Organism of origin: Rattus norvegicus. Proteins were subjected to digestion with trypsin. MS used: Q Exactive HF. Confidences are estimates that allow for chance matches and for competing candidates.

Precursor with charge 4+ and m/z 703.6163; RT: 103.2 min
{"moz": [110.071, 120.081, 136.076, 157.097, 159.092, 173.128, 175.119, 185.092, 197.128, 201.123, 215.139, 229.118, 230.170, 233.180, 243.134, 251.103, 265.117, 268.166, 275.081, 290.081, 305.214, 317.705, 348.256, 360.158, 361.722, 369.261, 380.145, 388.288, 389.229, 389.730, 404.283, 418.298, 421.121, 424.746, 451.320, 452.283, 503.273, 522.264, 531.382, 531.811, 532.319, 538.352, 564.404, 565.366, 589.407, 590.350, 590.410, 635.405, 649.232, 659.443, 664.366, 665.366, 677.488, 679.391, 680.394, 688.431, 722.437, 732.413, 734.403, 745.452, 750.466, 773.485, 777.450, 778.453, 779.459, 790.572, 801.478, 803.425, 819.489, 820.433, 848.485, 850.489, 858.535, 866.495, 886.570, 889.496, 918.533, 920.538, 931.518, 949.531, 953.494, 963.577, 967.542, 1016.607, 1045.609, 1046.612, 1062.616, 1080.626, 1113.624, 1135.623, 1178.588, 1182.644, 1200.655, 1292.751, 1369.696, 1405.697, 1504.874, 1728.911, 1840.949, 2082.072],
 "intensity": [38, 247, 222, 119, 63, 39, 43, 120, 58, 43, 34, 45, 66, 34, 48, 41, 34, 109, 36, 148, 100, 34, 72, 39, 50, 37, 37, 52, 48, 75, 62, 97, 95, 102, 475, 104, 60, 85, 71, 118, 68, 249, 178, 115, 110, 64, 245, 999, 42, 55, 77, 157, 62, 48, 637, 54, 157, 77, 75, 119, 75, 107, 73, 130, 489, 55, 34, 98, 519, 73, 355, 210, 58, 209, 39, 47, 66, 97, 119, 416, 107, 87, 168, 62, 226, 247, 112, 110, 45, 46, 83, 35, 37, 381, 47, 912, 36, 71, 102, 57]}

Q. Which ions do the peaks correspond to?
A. 120.081 F immonium; 136.076 Y immonium; 157.097 internal PS-CO; 185.092 internal PS; 197.128 internal TL-H2O; 201.123 internal ID-CO; 215.139 internal TL; 229.118 internal ID; 265.117 internal YT; 290.081 internal C[+57.0215]E; 305.214 cleaved tag; 360.158 internal MLD; 361.722 y4²⁺; 380.145 internal DYT; 421.121 internal C[+57.0215]EM; 451.320 y1; 452.283 b1; 538.352 y2; 565.366 b2; 635.405 y3; 680.394 b3; 722.437 y4; 779.459 b4; 801.478 y5-H2O; 819.489 y5; 848.485 b5-H2O; 866.495 b5; 920.538 y6; 949.531 b6-H2O; 967.542 b6; 1062.616 b7-H2O; 1080.626 b7; 1369.696 b9

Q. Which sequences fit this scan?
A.
1. [+304.2071]-FIDVSTLC[+57.0215]EMLDYTPSPSK[+304.2071] (very strong)